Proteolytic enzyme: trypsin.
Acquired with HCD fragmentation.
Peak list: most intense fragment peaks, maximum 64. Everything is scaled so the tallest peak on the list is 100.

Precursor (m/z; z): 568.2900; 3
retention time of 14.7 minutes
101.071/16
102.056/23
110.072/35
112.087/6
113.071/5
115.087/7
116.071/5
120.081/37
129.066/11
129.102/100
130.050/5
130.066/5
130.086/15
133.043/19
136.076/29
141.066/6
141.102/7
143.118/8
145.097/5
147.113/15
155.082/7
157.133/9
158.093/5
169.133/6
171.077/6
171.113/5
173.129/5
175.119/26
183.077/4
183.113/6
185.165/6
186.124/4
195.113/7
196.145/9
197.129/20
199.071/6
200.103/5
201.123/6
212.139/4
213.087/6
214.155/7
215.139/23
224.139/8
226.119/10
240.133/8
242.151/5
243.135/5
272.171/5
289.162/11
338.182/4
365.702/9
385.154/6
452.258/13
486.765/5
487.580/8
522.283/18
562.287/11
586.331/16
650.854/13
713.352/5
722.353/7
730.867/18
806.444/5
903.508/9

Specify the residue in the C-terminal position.
Arginine (R).

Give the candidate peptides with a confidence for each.
ELC(cam)EKAIEVGRENR (prob. 99%)

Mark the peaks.
175.119  y1
289.162  y2
365.702  y6(2+)
486.765  y8(2+)
522.283  y9(2+)
586.331  y10(2+)
650.854  y11(2+)
730.867  y12(2+)
487.580  y12(3+)
243.135  b2
158.093  y1-17
722.353  y12-17(2+)
385.154  b3-18
102.056  a1
215.139  a2
562.287  precursor-18(3+)
112.087  imm R-17
133.043  imm C(cam)